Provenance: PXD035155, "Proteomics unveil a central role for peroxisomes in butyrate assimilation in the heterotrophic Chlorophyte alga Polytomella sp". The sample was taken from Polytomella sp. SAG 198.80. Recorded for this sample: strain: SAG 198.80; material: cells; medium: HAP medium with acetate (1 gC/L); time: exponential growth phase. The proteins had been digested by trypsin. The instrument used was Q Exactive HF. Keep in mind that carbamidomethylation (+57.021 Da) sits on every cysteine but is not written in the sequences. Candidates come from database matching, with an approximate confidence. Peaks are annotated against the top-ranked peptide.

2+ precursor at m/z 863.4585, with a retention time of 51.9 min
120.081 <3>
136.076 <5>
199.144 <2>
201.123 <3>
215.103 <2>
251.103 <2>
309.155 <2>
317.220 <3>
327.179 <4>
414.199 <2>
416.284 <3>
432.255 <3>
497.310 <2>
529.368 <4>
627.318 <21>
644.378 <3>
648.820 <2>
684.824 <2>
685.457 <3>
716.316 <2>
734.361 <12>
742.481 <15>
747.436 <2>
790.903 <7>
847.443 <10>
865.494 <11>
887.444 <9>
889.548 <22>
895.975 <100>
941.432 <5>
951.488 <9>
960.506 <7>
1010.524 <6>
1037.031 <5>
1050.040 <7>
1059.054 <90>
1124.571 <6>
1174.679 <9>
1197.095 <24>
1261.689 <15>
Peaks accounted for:
| m/z | ion |
|---|---|
| 317.220 | y3 |
| 416.284 | y4 |
| 529.368 | y5 |
| 685.457 | y7 |
| 742.481 | y8 |
| 889.548 | y9 |
| 1174.679 | y12 |
| 215.103 | b2 |
| 120.081 | imm. F |
| 136.076 | imm. Y |
Leading candidate: VDYSSDGLFGGVLVAVK
Conf.: confident, 99%
Modified residues: none | Precursor mass error: +2.3 ppm | Matched intensity: 16% | Protein match: Beta'-coat protein (PPAR00522_LOCUS19012, A0A7S0VFA5) | Observed mass: 1724.902 Da | Residues whose order the peaks leave open: V1-D2, Y3-S5, D6-L8, G11-V12, A15-K17